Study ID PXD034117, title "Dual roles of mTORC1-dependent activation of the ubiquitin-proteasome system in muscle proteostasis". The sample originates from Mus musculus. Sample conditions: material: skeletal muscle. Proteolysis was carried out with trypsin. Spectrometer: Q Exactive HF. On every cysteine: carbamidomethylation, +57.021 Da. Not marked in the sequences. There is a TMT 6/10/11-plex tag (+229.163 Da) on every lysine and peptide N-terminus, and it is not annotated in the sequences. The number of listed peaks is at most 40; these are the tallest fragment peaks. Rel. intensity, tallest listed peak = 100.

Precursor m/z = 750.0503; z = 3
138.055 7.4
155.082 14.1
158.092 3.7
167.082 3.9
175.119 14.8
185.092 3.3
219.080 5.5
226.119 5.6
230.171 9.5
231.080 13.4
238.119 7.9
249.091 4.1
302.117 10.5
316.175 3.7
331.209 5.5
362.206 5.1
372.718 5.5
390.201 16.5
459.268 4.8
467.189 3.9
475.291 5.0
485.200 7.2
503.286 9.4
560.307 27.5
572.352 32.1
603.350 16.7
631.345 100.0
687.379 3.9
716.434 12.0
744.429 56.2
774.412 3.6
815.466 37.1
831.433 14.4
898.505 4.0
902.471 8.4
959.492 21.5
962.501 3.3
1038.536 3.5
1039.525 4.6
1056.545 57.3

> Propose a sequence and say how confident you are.
CIGAIAM[Oxidation]TEPGAGSDLQGVR
How sure: high, 99%
Not ruled out: none found

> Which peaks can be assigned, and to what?
631.345 is b4+, 1056.545 is y11+, 744.429 is b5+, 815.466 is b6+, 572.352 is y5+, 560.307 is b3+, 959.492 is y10+, 603.350 is a4+, 390.201 is b1+, 175.119 is y1+, 831.433 is y8+, 155.082 is internal PG, 231.080 is internal M[Oxidation]T-H2O, 716.434 is a5+, 230.171 is cleaved tag, 503.286 is b2+, 902.471 is y9+, 485.200 is internal PGAGSD, 226.119 is internal PGA, 219.080 is internal AM[Oxidation], 331.209 is y3+, 362.206 is a1+, 475.291 is a2+, 459.268 is y4+, 1039.525 is y11-NH3+, 249.091 is internal M[Oxidation]T, 898.505 is b7-CH4SO+, 687.379 is y6+, 158.092 is y1-NH3+, 774.412 is y7+, 1038.536 is y11-H2O+, 962.501 is b7+

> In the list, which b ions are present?
b1, b2, b3, b4, b5, b6 and b7.

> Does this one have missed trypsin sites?
It has none.